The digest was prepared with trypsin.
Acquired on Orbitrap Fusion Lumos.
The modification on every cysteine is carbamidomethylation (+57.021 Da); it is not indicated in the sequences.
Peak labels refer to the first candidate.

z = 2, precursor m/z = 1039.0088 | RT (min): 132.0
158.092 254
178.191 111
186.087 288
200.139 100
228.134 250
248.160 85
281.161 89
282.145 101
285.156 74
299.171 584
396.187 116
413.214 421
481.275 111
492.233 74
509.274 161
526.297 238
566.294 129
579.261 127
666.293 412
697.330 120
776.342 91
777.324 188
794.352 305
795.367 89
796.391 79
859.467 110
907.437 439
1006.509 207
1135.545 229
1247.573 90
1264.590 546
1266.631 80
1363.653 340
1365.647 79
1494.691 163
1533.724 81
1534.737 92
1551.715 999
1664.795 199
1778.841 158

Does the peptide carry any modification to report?
Nope.

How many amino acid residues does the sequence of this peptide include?
19 residues long.

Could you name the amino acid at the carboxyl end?
K, that is, lysine.

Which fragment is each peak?
| m/z | ion |
|---|---|
| 158.092 | a2 |
| 186.087 | b2 |
| 200.139 | internal LN-CO |
| 228.134 | internal LN |
| 248.160 | y2 |
| 281.161 | b3-H2O |
| 282.145 | b3-NH3 |
| 285.156 | internal NIG |
| 299.171 | b3 |
| 396.187 | b4-NH3 |
| 413.214 | b4 |
| 492.233 | y4 |
| 509.274 | b5-NH3 |
| 526.297 | b5 |
| 566.294 | b6-NH3 |
| 579.261 | y5 |
| 666.293 | y6 |
| 697.330 | b7-NH3 |
| 776.342 | y7-H2O |
| 777.324 | y7-NH3 |
| 794.352 | y7 |
| 796.391 | b8-NH3 |
| 907.437 | y8 |
| 1006.509 | y9 |
| 1135.545 | y10 |
| 1247.573 | y11-NH3 |
| 1264.590 | y11 |
| 1266.631 | b12-NH3 |
| 1363.653 | y12 |
| 1494.691 | y13 |
| 1533.724 | y14-H2O |
| 1534.737 | y14-H2O iso1 |
| 1551.715 | y14 |
| 1664.795 | y15 |
| 1778.841 | y16 |

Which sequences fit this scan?
NALNIGMVEEVLQSSDETK, probability 99%

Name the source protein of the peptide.
Ethylmalonyl-CoA decarboxylase (ECHDC1, Q9NTX5), residues 222 to 240.

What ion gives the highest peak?
m/z 1551.715 is labelled y14, which refers to the last 14 residues (GMVEEVLQSSDETK), charge 1+.